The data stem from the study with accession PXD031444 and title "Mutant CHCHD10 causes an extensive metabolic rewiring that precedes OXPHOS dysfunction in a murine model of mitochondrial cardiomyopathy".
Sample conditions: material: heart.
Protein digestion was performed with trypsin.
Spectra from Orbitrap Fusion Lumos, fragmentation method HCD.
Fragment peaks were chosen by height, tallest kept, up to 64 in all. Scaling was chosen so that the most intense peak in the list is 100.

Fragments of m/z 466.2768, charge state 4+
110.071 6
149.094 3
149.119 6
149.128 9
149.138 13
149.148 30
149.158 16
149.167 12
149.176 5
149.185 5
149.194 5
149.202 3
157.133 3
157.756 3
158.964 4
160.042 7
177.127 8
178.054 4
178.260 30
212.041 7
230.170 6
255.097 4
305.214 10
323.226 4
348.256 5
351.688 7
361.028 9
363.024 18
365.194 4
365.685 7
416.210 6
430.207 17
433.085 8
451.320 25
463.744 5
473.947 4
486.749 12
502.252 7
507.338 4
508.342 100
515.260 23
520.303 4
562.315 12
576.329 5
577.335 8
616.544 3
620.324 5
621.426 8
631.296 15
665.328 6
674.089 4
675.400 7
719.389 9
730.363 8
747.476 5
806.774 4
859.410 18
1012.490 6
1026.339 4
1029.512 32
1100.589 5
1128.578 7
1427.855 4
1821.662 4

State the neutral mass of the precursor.
(m/z − 1.00728) × 4 = 1861.078 Da.

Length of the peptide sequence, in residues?
Residue count: 14.

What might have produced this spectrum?
NLHHEVELGVLLGK[TMTpro] (99%)

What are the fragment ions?
- 508.342: y2
- 1029.512: b9
- 451.320: y1
- 515.260: b9++
- 859.410: b7
- 430.207: b7++
- 631.296: b5
- 486.749: b8++
- 305.214: whole tag
- 621.426: y3
- 730.363: b6
- 1128.578: b10
- 365.685: b6++
- 502.252: b4
- 110.071: H immonium
- 1012.490: b9-NH3
- 1100.589: a10
- 365.194: b3

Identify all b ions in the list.
b3, b4, b5, b6, b7, b8, b9 and b10.

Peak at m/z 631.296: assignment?
The ion observed at m/z 631.296 is b5. It represents the first 5 residues (NLHHE), charge 1+.